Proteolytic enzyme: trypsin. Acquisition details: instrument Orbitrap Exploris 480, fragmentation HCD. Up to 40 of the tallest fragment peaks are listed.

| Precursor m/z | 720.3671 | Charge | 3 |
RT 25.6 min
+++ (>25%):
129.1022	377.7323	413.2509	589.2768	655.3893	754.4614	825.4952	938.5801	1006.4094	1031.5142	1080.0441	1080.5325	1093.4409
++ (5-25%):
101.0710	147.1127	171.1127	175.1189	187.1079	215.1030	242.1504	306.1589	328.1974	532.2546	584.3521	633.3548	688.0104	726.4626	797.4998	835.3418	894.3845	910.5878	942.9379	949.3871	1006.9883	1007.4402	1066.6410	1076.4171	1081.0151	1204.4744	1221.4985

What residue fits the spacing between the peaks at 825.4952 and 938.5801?
The match is leucine or isoleucine (L/I): gap 113.0849, residue mass 113.0841.

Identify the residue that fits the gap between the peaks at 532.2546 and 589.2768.
The residue mass of glycine (G) is 57.0215, which matches the gap of 57.0222.

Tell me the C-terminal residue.
The residue is arginine (R).

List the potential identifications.
RLVSGAAVALQSGNDMGPEMR
Chance of being right: 0.90
Also possible: nothing close

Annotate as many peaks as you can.
mz,ion
175.1189,y1 +R
306.1589,y2 +M
532.2546,y4 +PE
589.2768,y5 +G
835.3418,y7 +DM
949.3871,y8 +N
1006.4094,y9 +G
1093.4409,y10 +S
1221.4985,y11 +Q
584.3521,b6
655.3893,b7 +A
328.1974,b7++
754.4614,b8 +V
377.7323,b8++
825.4952,b9 +A
413.2509,b9++
938.5801,b10 +L
1066.6410,b11 +Q
1076.4171,y10-NH3
1204.4744,y11-NH3
726.4626,a8
797.4998,a9
910.5878,a10
1080.0441,p++
171.1127,internal AV
187.1079,internal VS
242.1504,internal LQ
101.0710,immonium Q

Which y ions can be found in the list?
y1, y2, y4, y5, y7, y8, y9, y10 and y11.